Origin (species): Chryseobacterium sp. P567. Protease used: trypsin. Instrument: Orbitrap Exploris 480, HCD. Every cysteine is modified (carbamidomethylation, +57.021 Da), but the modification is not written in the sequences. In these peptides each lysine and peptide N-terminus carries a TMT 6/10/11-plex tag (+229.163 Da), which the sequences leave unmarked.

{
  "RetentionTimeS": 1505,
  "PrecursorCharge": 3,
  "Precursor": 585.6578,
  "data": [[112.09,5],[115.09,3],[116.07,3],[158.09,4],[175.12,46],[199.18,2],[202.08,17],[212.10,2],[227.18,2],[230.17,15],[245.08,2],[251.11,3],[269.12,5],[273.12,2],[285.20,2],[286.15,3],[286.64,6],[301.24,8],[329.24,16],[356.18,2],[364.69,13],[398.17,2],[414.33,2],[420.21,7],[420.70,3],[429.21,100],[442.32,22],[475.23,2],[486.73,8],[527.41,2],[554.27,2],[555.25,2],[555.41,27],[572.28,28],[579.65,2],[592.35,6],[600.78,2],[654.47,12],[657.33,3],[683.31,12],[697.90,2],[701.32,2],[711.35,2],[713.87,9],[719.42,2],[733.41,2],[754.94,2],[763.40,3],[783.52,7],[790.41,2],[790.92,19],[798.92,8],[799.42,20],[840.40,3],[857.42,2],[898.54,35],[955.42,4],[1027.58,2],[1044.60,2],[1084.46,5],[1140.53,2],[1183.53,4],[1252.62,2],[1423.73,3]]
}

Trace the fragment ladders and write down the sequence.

Precursor: m/z 585.6578; charge: 3+; neutral mass: 1753.952 Da.

Series: y; read from: C-terminus; start: water plus a proton (19.018):
y1 175.12: +156.10 = R
y ion 475.23: +300.11 = a gap that could be H + Y, or N + W
y ion 572.28: +97.05 = P
y ion 857.42: +285.14 = a gap that could be E + R, or V + W
From the last y ion to the whole peptide (MH+): 897.54 = a stretch of undetermined residues

b-ion ladder, read starting at the N-terminus, from a single proton (1.007):
b1 329.24: +328.23 = V with the terminal +229.16
b2 442.32: +113.08 = L/I
b3 555.41: +113.09 = L/I
b4 654.47: +99.06 = V
b5 783.52: +129.05 = E
b6 898.54: +115.02 = D
b7 1027.58: +129.04 = E

b 1027.58 plus y 572.28 differs from the neutral mass plus two protons by 156.11 = R

Partial sequence: VLLVEDERP[300.11 Da]R. L stands for leucine or isoleucine, which have the same mass.

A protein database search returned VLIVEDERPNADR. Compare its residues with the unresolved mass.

300.11 = NAD (calculated 300.107)
Calculated mass 1753.953 Da; observed 1753.952 Da.

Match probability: 99%
What each peak is:
112.09: R-NH3 immonium
158.09: y1-NH3+
175.12: y1+
199.18: internal LI-CO
212.10: internal PN
227.18: internal LI
230.17: cleaved tag
245.08: internal ED
273.12: y2-NH3+
286.15: internal ER
286.64: y5++
301.24: a1+
329.24: b1+
356.18: y6-NH3++
364.69: y6++
398.17: internal PNAD
414.33: a2+
420.21: y7-H2O++
420.70: y7-NH3++
429.21: y7++
442.32: b2+
475.23: y4+
486.73: y8++
527.41: a3+
554.27: y5-H2O+
555.25: y5-NH3+
555.41: b3+
572.28: y5+
579.65: precursor-H2O+++
592.35: b8++
600.78: y10++
654.47: b4+
657.33: y11++
697.90: b10++
711.35: y6-NH3+
713.87: y12++
733.41: b11++
783.52: b5+
790.92: b12++
840.40: y7-NH3+
857.42: y7+
898.54: b6+
955.42: y8-NH3+
1027.58: b7+
1084.46: y9-NH3+
1183.53: y10-NH3+